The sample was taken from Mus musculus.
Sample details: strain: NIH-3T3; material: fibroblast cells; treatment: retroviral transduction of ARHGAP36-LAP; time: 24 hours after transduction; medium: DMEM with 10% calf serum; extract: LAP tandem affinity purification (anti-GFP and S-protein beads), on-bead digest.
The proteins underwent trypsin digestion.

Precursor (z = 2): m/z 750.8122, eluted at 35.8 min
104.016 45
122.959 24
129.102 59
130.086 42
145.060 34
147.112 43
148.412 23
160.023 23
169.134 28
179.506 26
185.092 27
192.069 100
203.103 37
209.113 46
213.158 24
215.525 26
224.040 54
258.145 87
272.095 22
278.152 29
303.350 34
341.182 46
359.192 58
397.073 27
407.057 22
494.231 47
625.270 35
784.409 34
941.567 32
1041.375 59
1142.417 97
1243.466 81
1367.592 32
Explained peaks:
m/z 129.102: y1-H2O
m/z 130.086: y1-NH3
m/z 145.060: b2
m/z 147.112: y1
m/z 185.092: TT-H2O internal
m/z 203.103: TT internal
m/z 258.145: b3
m/z 278.152: y2
m/z 341.182: b4-H2O
m/z 359.192: b4
m/z 494.231: y4
m/z 625.270: y5
m/z 1041.375: y9
m/z 1142.417: y10
m/z 1243.466: y11
Proposed sequence: SGLTTDDDAMSEMK
Conf.: 99%
Modified residues: none
Molecular formula: C58H97N15O27S2
Precursor mass error: -1.4 ppm
Intensity explained: 56%
Cleavages seen: 8 of 13
Protein's organism: Mus musculus